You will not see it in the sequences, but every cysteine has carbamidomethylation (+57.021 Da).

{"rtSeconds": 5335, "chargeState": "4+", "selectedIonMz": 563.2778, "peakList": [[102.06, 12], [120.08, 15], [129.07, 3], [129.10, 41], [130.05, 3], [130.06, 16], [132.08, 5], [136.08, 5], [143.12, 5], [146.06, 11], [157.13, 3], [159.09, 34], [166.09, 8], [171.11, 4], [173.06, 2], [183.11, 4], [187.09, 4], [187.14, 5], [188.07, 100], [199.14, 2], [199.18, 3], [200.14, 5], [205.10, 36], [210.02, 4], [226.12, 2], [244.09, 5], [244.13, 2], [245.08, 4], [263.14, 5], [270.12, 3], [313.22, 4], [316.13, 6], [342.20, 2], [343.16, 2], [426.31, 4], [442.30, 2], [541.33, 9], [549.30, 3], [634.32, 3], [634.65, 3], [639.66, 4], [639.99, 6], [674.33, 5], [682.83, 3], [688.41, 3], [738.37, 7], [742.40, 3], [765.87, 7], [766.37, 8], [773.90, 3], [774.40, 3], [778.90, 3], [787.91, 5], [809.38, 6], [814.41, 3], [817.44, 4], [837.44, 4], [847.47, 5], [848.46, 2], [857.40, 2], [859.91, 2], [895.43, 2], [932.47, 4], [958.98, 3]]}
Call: KALLDFEDKDGDKVVAGDEW
Probability: 99%
Mods: none; Precursor error: -1.4 ppm; Share of listed intensity explained: 39%; Protein: Major vault protein (MVP, Q14764); Stretches of unproven order: K1-A2, K9-D12, A16-D18
Peak assignments: E immonium 102.06 | F immonium 120.08 | W immonium 159.09 | b2-NH3 183.11 | y1-H2O 187.09 | b2 200.14 | y1 205.10 | AGD internal 244.09 | b3 313.22 | y2-H2O 316.13 | LLD internal 342.20 | VAGD internal 343.16 | b4 426.31 | b5 541.33 | b18^3 639.66 | b18^3 isotope 639.99 | b12^2 674.33 | b6 688.41 | b13^2 738.37 | b14-H2O^2 778.90 | b14^2 787.91 | b7 817.44 | b15^2 837.44 | b8 932.47 | b18^2 958.98

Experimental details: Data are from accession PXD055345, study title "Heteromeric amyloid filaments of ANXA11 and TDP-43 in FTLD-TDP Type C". The material is from Homo sapiens. The sample: material: prefrontal cortex, sarkosyl-insoluble filament extract; clinical group: FTLD-TDP type C; extract: sarkosyl-insoluble, chymotrypsin digest; fraction: 1. The sample was digested using chymotrypsin. Instrument: Q Exactive Plus (fragmentation by HCD).